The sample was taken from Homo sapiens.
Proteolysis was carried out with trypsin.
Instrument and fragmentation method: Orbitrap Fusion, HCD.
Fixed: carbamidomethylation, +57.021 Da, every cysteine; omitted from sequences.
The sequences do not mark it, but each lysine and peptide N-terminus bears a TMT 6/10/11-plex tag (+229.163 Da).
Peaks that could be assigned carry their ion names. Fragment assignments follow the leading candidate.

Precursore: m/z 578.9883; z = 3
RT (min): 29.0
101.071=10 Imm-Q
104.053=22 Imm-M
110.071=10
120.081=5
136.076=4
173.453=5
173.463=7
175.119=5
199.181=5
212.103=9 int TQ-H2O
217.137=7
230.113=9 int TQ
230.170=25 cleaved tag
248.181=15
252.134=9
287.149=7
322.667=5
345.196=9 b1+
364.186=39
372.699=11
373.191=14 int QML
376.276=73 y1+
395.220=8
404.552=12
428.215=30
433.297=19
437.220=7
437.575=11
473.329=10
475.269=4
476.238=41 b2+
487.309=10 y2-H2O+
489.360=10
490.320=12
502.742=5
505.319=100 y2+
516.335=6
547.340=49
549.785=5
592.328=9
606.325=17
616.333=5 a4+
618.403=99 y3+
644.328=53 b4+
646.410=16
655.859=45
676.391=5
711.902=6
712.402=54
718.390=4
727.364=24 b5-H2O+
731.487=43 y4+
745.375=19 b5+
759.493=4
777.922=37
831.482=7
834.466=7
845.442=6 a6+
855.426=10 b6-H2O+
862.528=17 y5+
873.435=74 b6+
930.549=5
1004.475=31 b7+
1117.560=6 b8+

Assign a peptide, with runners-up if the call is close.
DMPATQMLLEK
Certainty: secure, 99%

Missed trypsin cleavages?
Zero missed sites.